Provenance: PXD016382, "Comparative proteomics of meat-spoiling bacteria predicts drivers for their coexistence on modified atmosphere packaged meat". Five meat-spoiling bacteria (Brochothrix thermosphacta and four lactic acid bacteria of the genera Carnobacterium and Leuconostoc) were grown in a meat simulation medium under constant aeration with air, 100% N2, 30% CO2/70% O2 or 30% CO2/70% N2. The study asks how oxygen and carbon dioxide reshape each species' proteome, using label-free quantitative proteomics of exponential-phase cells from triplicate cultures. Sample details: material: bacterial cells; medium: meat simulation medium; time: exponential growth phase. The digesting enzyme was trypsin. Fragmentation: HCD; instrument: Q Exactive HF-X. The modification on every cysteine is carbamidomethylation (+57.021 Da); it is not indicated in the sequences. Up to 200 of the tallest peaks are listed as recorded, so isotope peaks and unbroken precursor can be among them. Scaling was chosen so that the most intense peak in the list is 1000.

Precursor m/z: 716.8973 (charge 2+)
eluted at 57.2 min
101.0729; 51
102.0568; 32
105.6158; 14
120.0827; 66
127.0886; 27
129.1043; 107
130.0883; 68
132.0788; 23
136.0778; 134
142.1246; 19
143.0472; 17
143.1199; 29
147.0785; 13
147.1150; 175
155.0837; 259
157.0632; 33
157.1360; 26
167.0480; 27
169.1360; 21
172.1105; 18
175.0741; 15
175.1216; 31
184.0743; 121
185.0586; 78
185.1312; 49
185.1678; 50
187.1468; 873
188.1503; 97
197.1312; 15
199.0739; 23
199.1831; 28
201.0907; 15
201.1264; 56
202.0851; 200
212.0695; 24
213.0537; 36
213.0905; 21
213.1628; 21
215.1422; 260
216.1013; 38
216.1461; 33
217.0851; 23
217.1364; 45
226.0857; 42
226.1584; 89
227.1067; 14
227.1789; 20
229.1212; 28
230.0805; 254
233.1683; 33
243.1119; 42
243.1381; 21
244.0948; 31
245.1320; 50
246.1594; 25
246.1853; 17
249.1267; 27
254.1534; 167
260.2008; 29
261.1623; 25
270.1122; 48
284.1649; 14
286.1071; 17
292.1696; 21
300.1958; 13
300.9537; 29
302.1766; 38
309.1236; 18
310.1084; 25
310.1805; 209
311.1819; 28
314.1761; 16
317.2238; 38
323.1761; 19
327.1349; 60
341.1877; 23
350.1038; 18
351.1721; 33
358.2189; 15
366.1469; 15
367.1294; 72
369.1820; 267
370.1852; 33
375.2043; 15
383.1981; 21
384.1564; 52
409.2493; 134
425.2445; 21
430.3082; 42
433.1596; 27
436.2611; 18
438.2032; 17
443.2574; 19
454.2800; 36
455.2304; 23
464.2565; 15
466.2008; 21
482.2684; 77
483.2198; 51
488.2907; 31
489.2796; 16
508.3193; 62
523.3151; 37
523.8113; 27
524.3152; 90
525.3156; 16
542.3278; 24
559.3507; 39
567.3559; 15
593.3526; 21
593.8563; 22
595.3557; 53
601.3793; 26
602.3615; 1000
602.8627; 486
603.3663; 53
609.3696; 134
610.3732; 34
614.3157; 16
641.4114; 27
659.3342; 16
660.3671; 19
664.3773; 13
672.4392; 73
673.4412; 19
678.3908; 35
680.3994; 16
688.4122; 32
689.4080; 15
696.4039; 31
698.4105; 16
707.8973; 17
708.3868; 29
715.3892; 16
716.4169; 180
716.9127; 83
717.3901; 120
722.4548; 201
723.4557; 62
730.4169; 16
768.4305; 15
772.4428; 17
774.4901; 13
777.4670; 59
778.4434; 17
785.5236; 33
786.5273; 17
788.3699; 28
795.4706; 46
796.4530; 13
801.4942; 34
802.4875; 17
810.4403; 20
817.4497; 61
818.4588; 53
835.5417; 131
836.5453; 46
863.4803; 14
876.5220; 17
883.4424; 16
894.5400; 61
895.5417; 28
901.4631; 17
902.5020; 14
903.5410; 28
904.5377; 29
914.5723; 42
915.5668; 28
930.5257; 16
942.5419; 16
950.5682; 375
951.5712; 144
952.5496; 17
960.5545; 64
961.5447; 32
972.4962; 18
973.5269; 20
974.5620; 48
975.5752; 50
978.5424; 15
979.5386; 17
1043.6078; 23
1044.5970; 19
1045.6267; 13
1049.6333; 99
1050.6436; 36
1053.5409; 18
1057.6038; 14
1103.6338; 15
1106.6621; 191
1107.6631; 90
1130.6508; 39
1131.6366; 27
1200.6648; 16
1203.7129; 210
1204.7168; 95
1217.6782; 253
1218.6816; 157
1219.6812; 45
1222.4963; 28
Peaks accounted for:
int. PG-CO 127.0886
y1-H2O 129.1043
y1-NH3 130.0883
Y immonium 136.0778
y1 147.1150
int. PG 155.0837
int. IL-CO 199.1831
int. TV 201.1264
a2 202.0851
b2-H2O 212.0695
b2-NH3 213.0537
int. DP 213.0905
int. IL 227.1789
int. DI 229.1212
b2 230.0805
int. PGV 254.1534
int. DPG 270.1122
y2-H2O 292.1696
int. TVV 300.1958
b3-H2O 309.1236
b3-NH3 310.1084
y2 310.1805
y2 isotope 311.1819
b3 327.1349
b4-H2O 366.1469
b4-NH3 367.1294
int. DPGV 369.1820
int. DPGV isotope 370.1852
b4 384.1564
y3 409.2493
int. DILT 443.2574
b5-NH3 466.2008
int. PGVDI 482.2684
y4 508.3193
y11-H2O++ 593.3526
y11-H2O++ isotope 593.8563
int. PGVDIL 595.3557
y11++ 602.3615
y11++ isotope 602.8627
y11++ 2nd isotope 603.3663
y5 609.3696
y5 isotope 610.3732
precursor-H2O++ 707.8973
precursor-NH3++ 708.3868
y6 722.4548
y6 isotope 723.4557
y7 835.5417
y7 isotope 836.5453
y8 950.5682
y8 isotope 951.5712
y9 1049.6333
y9 isotope 1050.6436
y10 1106.6621
y10 isotope 1107.6631
y11 1203.7129
y11 isotope 1204.7168
Rank 1: NDPGVDILTVVYK
Estimated probability: 99%
Calculated mass: 1431.7609 Da | Precursor mass error: +13.3 ppm | Share of listed intensity explained: 51% | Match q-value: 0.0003 | Protein's organism: Carnobacterium divergens | Observed mass: 1431.780 Da | Stretches of unproven order: N1-D2
Likely interfering peptide: TISSEEILEIAVK, 2+, precursor 716.41. Ions: b2 215.1422, y2 246.1853, b3 302.1766, y3 317.2238, y4 430.3082, y5 559.3507, y6 672.4392, y7 785.5236, y8 914.5723, y9 1043.6078, y10 1130.6508, y11 1217.6782